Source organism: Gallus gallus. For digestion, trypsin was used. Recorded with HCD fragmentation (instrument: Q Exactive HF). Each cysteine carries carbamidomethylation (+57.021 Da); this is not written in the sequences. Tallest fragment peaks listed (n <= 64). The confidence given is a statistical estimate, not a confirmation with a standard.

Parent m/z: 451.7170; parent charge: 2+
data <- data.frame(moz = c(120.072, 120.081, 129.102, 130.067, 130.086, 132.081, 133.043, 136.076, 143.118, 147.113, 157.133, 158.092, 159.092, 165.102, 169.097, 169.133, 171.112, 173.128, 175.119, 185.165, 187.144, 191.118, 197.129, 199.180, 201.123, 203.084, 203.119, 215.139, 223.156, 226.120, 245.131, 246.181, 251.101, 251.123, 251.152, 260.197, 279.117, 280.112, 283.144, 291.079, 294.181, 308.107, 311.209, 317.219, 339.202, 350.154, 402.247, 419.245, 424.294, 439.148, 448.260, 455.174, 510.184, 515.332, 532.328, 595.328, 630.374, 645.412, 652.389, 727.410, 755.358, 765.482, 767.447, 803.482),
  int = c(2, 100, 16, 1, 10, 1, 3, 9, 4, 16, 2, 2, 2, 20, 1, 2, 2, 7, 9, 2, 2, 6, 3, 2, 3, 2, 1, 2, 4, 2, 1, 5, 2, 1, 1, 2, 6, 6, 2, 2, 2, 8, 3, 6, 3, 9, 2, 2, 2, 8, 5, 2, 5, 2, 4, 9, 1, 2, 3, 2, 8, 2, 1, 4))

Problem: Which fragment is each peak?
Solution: 147.113 = y1 +K | 246.181 = y2 +V | 317.219 = y3 +A | 448.260 = y4 +M | 595.328 = y5 +F | 755.358 = y6 +C | 308.107 = b2 +FC | 455.174 = b3 +F | 129.102 = y1-H2O | 130.086 = y1-NH3 | 280.112 = a2 | 143.118 = int(AV-CO) | 171.112 = int(AV) | 203.084 = int(MA) | 251.123 = int(FM-CO) | 279.117 = int(FM) | 350.154 = int(FMA) | 439.148 = int(CFM) | 510.184 = int(CFMA) | 120.081 = F immonium | 133.043 = C(cam) immonium

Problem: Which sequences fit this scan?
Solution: FCFMAVK, probability 99%

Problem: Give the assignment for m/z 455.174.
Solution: The ion b3 gives the peak at m/z 455.174; it corresponds to the first 3 residues (FCF), charge 1+.